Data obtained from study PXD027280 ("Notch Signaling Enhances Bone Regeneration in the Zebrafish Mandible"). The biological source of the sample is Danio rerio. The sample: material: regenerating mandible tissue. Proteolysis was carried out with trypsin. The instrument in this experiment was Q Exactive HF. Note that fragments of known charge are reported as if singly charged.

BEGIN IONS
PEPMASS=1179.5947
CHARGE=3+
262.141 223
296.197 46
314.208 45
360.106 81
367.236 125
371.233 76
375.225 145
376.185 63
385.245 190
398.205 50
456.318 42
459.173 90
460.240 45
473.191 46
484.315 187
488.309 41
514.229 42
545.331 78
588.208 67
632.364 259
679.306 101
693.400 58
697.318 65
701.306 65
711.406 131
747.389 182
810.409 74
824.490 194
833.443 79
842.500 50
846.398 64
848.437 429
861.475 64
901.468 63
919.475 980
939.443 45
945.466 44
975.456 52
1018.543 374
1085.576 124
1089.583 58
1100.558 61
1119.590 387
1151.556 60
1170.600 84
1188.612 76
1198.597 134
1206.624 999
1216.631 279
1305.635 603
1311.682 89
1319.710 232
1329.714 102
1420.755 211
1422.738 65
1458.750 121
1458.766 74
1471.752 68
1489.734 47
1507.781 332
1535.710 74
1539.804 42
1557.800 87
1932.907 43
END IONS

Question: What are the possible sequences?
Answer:
* VITAVGSTIQDMIEVEDDLSTLSTVATDSGLIDK, probability 99%

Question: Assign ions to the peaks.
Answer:
* 262.141 = y2
* 296.197 = b3-H2O
* 314.208 = b3
* 360.106 = int EDD
* 367.236 = b4-H2O
* 371.233 = int SGLI
* 375.225 = y3
* 385.245 = b4
* 456.318 = a5
* 459.173 = int VEDD
* 460.240 = y9 2+
* 473.191 = int EVED
* 484.315 = b5
* 488.309 = y4
* 545.331 = y5
* 632.364 = y6
* 711.406 = b8-H2O
* 747.389 = y7
* 824.490 = b9-H2O
* 842.500 = b9
* 848.437 = y8
* 901.468 = y9-H2O
* 919.475 = y9
* 1018.543 = y10
* 1119.590 = y11
* 1188.612 = y12-H2O
* 1206.624 = y12
* 1216.631 = b12
* 1319.710 = y13
* 1329.714 = b13
* 1420.755 = y14
* 1458.750 = b14
* 1489.734 = y28-H2O 2+
* 1507.781 = y15
* 1539.804 = b15-H2O

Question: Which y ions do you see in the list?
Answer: y2, y3, y4, y5, y6, y7, y8, y9, y10, y11, y12, y13, y14 and y15.

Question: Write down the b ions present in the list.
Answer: b3, b4, b5, b9, b12, b13 and b14.